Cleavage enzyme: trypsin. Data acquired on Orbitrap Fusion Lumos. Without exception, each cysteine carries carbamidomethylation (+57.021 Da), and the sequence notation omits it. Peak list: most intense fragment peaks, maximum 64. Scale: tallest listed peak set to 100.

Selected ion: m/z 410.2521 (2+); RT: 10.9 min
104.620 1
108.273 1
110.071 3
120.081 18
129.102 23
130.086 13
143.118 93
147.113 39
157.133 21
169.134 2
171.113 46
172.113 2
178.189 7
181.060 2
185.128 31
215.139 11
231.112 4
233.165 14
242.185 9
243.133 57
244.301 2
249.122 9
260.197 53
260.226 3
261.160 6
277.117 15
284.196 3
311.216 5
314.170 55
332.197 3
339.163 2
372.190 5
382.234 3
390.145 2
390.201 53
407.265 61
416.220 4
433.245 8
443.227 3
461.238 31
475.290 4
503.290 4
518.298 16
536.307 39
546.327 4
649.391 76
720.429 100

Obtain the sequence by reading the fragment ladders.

Precursor m/z = 410.2521, charge = 2+, neutral mass = 818.490 Da.

y ladder, read from the C-terminal end, beginning with water plus a proton (19.018):
y1 147.113: +128.095 = K
y2 260.197: +113.084 = L/I
y3 407.265: +147.068 = F
y4 536.307: +129.042 = E
y5 649.391: +113.084 = L/I
y6 720.429: +71.038 = A
Mass difference, last y ion to MH+: 99.07 = V

b series, N-terminal end first, starting from the mass of a proton (1.007):
b2 171.113: +170.106 = maybe A + V, or G + L/I; order not shown
b3 284.196: +113.083 = L/I

The matching peptide is VALEFLK; 818.490 Da is its calculated mass. Telling L from I takes more than these masses.

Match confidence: confident
Annotation: y6 at 720.429, a2 at 143.118, y5 at 649.391, y3 at 407.265, int. LE at 243.133, int. ALE at 314.170, y2 at 260.197, int. LEF at 390.201, b2 at 171.113, y1 at 147.113, y4 at 536.307, int. ALEF at 461.238, int. AL at 185.128, y1-H2O at 129.102, int. AL-CO at 157.133, imm(F) at 120.081, y4-H2O at 518.298, int. EF at 277.117, int. FL-CO at 233.165, y1-NH3 at 130.086, int. LE-CO at 215.139, y2-H2O at 242.185, int. EF-CO at 249.122, int. FL at 261.160, int. LEF-H2O at 372.190, int. LEFL at 503.290, b3 at 284.196